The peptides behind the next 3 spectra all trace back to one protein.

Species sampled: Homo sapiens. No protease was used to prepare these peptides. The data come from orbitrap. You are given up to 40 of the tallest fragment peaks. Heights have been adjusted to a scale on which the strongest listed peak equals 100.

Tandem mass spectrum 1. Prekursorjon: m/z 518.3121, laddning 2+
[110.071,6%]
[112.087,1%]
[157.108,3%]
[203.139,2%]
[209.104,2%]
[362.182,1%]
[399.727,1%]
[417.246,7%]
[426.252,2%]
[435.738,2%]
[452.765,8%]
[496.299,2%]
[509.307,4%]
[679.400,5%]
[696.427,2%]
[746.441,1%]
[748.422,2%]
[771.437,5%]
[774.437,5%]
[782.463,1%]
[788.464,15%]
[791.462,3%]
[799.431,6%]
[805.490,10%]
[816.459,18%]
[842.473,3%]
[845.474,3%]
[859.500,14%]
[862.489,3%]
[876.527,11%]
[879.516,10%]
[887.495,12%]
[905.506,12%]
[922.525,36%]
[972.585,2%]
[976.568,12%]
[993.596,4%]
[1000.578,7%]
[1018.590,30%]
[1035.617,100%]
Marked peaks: y2 +AL 203.139, y7 782.463, y8 +P 879.516, b6 696.427, b7^2 +H 417.246, b8^2 +A 452.765, y8-17 862.489, b6-17 679.400, b7-17 816.459, b8-17 887.495, prec-18^2 509.307, prec 1035.617, imm(H) 110.071, imm(R-17) 112.087
Ranked matches:
1. RPRKTGHAL (99%)

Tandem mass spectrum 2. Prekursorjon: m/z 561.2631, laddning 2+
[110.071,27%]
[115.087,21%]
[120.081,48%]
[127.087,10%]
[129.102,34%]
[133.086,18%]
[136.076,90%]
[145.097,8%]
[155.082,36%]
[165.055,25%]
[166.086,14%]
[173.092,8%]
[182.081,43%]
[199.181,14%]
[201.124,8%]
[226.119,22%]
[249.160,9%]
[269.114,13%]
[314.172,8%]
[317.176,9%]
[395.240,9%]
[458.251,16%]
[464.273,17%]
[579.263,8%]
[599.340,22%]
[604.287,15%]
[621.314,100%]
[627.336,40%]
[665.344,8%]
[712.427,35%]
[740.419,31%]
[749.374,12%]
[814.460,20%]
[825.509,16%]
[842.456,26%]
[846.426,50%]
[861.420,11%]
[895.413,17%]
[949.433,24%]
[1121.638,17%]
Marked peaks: y1 +Y 182.081, y4 +PWR 621.314, y5 +Q 749.374, y6 +P 846.426, y7 +C 949.433, b2 +AT 173.092, y4-17 604.287, b2-18 155.082, a2 145.097, int. PQ 226.119, imm(Y) 136.076
Ranked matches:
1. ATCPQPWRY (99%)

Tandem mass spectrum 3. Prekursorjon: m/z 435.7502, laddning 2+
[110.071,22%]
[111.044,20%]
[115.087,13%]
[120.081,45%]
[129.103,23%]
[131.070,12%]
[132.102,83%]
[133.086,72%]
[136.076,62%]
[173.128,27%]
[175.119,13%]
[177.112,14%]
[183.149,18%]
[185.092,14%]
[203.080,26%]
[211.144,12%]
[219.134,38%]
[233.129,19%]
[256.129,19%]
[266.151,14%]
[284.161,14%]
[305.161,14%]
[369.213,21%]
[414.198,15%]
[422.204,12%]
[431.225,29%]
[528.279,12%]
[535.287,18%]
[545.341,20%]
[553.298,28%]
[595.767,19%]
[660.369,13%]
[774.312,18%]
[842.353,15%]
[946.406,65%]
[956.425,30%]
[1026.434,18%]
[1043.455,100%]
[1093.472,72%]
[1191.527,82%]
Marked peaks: y1 +L 132.102, y2 +S 219.134, b2 +LP 211.144, b4 +AS 369.213, b6 +PS 553.298, b6-18 535.287, a2 183.149
Ranked matches:
1. LPASPSVSL (99%)

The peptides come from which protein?
Ectoderm-neural cortex protein 1 (ENC1, O14682).

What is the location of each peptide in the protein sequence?
RPRKTGHAL (289-297), LPASPSVSL (403-411), ATCPQPWRY (476-484).

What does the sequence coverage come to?
27 of 589 residues (5%).